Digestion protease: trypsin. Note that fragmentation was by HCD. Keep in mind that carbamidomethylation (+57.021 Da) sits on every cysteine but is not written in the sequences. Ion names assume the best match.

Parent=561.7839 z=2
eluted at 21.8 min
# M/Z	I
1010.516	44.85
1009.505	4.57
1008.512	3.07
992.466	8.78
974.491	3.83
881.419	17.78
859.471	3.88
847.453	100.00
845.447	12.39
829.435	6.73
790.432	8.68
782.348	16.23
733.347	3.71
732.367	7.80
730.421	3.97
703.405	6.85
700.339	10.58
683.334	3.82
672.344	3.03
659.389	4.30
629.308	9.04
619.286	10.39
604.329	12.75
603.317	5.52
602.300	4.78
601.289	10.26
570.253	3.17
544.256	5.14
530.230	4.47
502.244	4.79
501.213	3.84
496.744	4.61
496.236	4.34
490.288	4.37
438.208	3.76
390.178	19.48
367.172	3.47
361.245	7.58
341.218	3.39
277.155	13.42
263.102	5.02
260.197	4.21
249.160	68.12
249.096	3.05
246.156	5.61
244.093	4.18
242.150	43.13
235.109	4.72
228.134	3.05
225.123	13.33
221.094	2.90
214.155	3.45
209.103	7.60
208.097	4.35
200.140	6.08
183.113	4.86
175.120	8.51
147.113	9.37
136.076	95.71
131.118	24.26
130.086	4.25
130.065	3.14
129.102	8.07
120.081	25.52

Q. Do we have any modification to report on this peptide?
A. No reportable modification.

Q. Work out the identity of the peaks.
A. 390.178 [y3 +HAY]; 619.286 [y5 +TQ]; 782.348 [y6 +Y]; 881.419 [y7 +V]; 242.150 [b2 +IQ]; 341.218 [b3 +V]; 235.109 [y2-H2O]; 501.213 [y4-NH3]; 496.236 [y8-H2O^2+]; 225.123 [b2-NH3]; 214.155 [a2]; 367.172 [internal-TQH]; 438.208 [internal-TQHA]; 136.076 [immonium Y]

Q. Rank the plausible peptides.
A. IQVYTQHAY (confidence 98%)

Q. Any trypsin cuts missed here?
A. Missed cleavages: none.

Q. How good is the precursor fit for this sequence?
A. Calculated m/z 561.7826 implies an error of +2.4 ppm.

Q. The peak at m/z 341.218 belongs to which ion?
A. The identity of the m/z 341.218 peak is b3: the first 3 residues (IQV), charge 1+.